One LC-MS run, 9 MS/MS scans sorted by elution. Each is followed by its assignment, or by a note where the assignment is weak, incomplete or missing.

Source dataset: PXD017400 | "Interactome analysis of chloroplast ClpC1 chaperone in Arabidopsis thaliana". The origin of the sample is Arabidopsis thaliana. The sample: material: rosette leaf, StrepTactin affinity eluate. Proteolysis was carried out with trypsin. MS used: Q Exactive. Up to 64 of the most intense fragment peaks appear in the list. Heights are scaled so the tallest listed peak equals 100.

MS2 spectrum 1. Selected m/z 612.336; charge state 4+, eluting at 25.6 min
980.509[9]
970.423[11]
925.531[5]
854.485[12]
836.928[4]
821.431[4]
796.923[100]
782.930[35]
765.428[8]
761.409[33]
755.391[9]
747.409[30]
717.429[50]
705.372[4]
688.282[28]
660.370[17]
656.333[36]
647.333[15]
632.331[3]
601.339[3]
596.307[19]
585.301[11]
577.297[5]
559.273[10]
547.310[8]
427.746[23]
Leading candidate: NR[Methyl]LERLPC[Carbamidomethyl]GGGSPLAHGLTTAVR
How sure: long shot, 15%
Also possible: NRLER[Methyl]LPC[Carbamidomethyl]GGGSPLAHGLTTAVR, long shot, 15%; NRLE[Methyl]RLPC[Carbamidomethyl]GGGSPLAHGLTTAVR, long shot, 5%; something else, likely, 65%
Neutral mass: 2445.315 Da
Ion assignments (best match):
796.923  b15^2
717.429  y7
656.333  b12^2
761.409  b14^2
427.746  y8^2
596.307  b17^3
660.370  y14-NH3^2
647.333  b12-H2O^2
854.485  y8
547.310  y5
925.531  y9
577.297  b16^3

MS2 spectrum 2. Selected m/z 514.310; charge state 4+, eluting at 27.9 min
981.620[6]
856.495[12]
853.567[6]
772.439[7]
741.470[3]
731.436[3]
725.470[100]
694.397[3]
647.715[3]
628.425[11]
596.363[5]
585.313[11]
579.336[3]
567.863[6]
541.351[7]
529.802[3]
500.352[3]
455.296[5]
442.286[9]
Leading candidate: LGVKIYGDQVAK[Carbamidomethyl]PGAIIVR
How sure: long shot, 15%
Also possible: LGVK[Carbamidomethyl]IYGDQVAKPGAIIVR, long shot, 10%; [Carbamidomethyl]-LGVKIYGDQVAKPGAIIVR, long shot, 5%; something else, likely, 70%
Neutral mass: 2053.211 Da
Ion assignments (best match):
725.470  y7
628.425  y6
772.439  y14^2
981.620  y9
596.363  y11-NH3^2
500.352  y4
647.715  y18^3
731.436  b7

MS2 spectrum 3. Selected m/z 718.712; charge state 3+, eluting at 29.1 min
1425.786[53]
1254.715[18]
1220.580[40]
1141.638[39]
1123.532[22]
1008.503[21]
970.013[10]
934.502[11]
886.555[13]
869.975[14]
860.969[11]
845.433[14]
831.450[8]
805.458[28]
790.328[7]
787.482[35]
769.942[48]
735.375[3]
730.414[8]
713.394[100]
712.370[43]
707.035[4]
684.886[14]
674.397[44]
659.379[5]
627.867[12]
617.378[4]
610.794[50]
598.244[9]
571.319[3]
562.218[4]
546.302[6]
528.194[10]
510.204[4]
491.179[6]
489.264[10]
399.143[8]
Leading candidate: QSAEEAIGNLN[Ammonia-loss]GTVIGKNTVR
How sure: likely, 70%
Also possible: something else, long shot, 30%
Neutral mass: 2153.114 Da
Ion assignments:
713.394  y14^2
1425.786  y14
769.942  y15^2
674.397  y6
1141.638  y11
787.482  y7
805.458  y16^2
1254.715  y12
684.886  y13^2
869.975  y17^2
886.555  y8
627.867  y12^2
860.969  y17-H2O^2
934.502  y18^2
528.194  b5-NH3
970.013  y19^2
598.244  b6-H2O
617.378  y5
571.319  y11^2

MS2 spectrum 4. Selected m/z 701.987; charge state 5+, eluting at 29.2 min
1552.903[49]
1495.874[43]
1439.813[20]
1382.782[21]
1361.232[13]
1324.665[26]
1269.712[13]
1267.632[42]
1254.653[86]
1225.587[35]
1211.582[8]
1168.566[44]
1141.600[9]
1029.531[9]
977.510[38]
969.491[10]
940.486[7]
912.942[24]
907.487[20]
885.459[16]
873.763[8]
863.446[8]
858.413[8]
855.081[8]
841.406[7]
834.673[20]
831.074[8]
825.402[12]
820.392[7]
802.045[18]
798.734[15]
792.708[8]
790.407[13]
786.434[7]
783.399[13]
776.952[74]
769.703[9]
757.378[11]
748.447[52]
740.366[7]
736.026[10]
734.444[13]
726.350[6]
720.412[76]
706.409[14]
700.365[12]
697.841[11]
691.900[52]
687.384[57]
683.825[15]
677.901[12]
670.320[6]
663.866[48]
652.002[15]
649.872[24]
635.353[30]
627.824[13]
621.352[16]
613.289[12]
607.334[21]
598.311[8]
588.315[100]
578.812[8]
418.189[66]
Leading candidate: IK[Carbamidomethyl]EAEEKTLGGILLPSTAQSKPQGGEVVAVGEGR
How sure: long shot, 10%
Also possible: IKEAEEK[Carbamidomethyl]TLGGILLPSTAQSKPQGGEVVAVGEGR, long shot, 5%; IKEAEE[Carbamidomethyl]KTLGGILLPSTAQSKPQGGEVVAVGEGR, long shot, 5%; IKEAE[Carbamidomethyl]EKTLGGILLPSTAQSKPQGGEVVAVGEGR, long shot, 5%; something else, likely, 75%
Neutral mass: 3504.899 Da
Ion assignments (best match):
588.315  y6
1254.653  y13
720.412  b13^2
776.952  b14^2
687.384  y7
1552.903  b14
663.866  b12^2
977.510  y20^2
607.334  b11^2
1439.813  b13
907.487  b26^3
885.459  b7
652.002  y20^3
790.407  y16-H2O^2
627.824  y13^2
757.378  b6
969.491  b8-NH3
1029.531  y11
578.812  b10^2
598.311  b11-H2O^2
786.434  y8

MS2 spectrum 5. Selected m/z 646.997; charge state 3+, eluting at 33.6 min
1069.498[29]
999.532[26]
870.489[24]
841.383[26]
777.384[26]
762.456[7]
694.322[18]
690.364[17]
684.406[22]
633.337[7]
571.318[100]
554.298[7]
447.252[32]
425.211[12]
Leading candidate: NKNSSYFVEWIPNNVK
How sure: very likely, 90%
Also possible: none close
Neutral mass: 1937.969 Da
Peptide ends: one end was not made by the enzyme
Stretches of unproven order: N1-Y6, P12-K16
Ion assignments:
571.318  y5
1069.498  b9
999.532  y8
841.383  b7
870.489  y7
684.406  y6
694.322  b6
554.298  y5-NH3

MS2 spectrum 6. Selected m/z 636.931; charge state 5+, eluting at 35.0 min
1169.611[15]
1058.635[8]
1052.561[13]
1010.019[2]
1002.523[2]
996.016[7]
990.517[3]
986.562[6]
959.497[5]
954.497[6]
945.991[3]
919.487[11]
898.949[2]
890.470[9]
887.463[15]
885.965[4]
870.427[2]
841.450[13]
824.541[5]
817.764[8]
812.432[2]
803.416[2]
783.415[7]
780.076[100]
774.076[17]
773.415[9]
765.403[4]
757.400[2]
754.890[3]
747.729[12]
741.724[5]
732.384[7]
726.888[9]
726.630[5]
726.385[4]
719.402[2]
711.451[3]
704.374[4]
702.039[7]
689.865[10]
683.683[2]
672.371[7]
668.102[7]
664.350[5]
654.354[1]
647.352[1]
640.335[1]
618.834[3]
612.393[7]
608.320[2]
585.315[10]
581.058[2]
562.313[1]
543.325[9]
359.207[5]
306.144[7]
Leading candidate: [Carbamidomethyl]-TAFSFALPHIMGWNRLTGHVNTEALPSR
How sure: long shot, 10%
Also possible: TAFSFALPHIMGWNRLTGH[Carbamidomethyl]VNTEALPSR, long shot, 10%; TAFSFALPHIM[Carbamidomethyl]GWNRLTGHVNTEALPSR, long shot, 5%; TAFSFALPH[Carbamidomethyl]IMGWNRLTGHVNTEALPSR, long shot, 5%; something else, likely, 70%
Neutral mass: 3179.619 Da
Ion assignments (best match):
887.463  y8
543.325  y5
773.415  y7
672.371  y6
732.384  b19^3
954.497  y17^2
359.207  y3
765.403  b20^3
945.991  y17-NH3^2
803.416  b21^3
870.427  y8-NH3
654.354  y6-H2O

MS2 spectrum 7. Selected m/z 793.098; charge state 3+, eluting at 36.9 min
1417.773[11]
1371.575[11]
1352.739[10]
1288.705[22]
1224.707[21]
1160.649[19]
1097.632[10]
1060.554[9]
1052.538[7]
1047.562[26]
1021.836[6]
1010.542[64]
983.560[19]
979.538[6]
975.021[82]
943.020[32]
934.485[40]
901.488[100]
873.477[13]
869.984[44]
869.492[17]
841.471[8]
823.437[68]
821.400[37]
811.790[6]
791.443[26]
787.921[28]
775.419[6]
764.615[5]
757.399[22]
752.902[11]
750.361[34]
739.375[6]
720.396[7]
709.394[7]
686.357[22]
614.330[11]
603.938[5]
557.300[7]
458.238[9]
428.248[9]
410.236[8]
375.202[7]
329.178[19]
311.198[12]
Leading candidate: VGTVAFGVAASQGALLLAGGEKGM[Oxidation]R picked at isotope +1
How sure: near certain, 99%
Also possible: none close
Neutral mass: 2376.272 Da (M+1 peak)
Stretches of unproven order: V1-V4, G7-V8, S11-Q12, G13-A14, G19-R25
Ion assignments:
901.488  y19^2
975.021  y20^2
823.437  y17^2
1010.542  y21^2
934.485  y9
821.400  y8
750.361  y7
943.020  y20-CH4SO^2
787.921  y16^2
1047.562  y10
791.443  y17-CH4SO^2
686.357  y7-CH4SO
1288.705  y13
757.399  y8-CH4SO
1224.707  y13-CH4SO
983.560  y10-CH4SO
1160.649  y11
869.492  y19-CH4SO^2
873.477  b10
614.330  b7-H2O
428.248  b5
410.236  b5-H2O
557.300  b6-H2O
375.202  internal-VAFG

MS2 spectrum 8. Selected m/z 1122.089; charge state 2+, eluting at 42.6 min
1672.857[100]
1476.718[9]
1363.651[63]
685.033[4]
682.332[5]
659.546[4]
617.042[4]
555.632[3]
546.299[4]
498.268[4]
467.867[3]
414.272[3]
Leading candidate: AALSVEPVLPS[Formyl]FTEIDSGNLR
How sure: long shot, 20%
Also possible: AALSVEPVLPSFT[Formyl]EIDSGNLR, long shot, 15%; something else, likely, 65%
Neutral mass: 2242.163 Da
Ion assignments (best match):
1672.857  y15
1363.651  y12
1476.718  y13
682.332  y12^2
546.299  y5

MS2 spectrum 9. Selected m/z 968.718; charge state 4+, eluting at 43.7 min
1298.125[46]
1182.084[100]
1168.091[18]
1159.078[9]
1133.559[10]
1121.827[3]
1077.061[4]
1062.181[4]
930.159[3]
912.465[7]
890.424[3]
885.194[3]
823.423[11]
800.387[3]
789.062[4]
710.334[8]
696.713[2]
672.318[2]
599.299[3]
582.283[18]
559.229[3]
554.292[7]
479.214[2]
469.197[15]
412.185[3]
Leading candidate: SAAEEALQSFSGVTMPNAEQPFRLNWAS[Formyl]FSTGEKR
How sure: long shot, 15%
Also possible: SAAEEALQSFSGVTMPNAEQPFRLNWASFS[Formyl]TGEKR, long shot, 15%; SAAEEALQSFSGVTMPNAEQPFRLNWASFST[Formyl]GEKR, long shot, 10%; something else, toss-up, 60%
Neutral mass: 3870.843 Da
Ion assignments (best match):
1182.084  y20^2
1298.125  y22^2
1133.559  y19^2
912.465  y15^2
559.229  b6
412.185  internal-PNAE
800.387  b8
672.318  b7